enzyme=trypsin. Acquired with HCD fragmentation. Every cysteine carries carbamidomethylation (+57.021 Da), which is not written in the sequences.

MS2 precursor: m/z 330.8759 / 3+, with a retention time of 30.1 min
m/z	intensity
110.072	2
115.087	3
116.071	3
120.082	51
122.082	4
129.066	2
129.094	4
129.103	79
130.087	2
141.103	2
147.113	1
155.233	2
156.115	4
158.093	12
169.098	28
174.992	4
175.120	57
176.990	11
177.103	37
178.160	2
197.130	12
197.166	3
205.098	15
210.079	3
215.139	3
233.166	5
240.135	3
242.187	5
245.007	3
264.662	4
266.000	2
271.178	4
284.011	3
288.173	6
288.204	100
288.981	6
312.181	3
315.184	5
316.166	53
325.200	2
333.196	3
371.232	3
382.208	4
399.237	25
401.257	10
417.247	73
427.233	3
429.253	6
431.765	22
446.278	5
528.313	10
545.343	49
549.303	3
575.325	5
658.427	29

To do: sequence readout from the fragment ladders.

The neutral mass calculated from the precursor m/z 330.8759 and charge 3+ is 989.606 Da.

Here is the y series, read from the C-terminus and starting from water plus a proton (19.018):
y1 175.120: +156.102 = R
y2 288.204: +113.084 = L/I
y3 417.247: +129.043 = E
y4 545.343: +128.096 = K
y5 658.427: +113.084 = L/I
MH+ - last y ion: 332.19 = an open gap

b-ion series, N-terminus onward, starting at 1.007 (a proton):
b? 333.196: +332.189 = an open gap
b? 446.278: +113.082 = L/I

Together the steps give <gap 332.189>LKELR, with each open stretch written as its mass. Each L may be isoleucine.

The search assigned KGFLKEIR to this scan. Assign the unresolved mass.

332.189: KGF, 332.185 by calculation
Peptide mass: 989.602 Da (calculated).

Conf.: 0.99
Interpreted peaks: 175.12 y1, 288.20 y2, 417.25 y3, 545.34 y4, 658.43 y5, 431.77 y7++, 333.20 b3, 446.28 b4, 158.09 y1-NH3, 271.18 y2-NH3, 399.24 y3-H2O, 528.31 y4-NH3, 264.66 y4-NH3++, 169.10 b2-NH3, 315.18 b3-H2O, 316.17 b3-NH3, 429.25 b4-NH3, 325.20 parent-NH3+++, 177.10 internal GF-CO, 205.10 internal GF, 242.19 internal LK, 371.23 internal LKE, 120.08 immonium F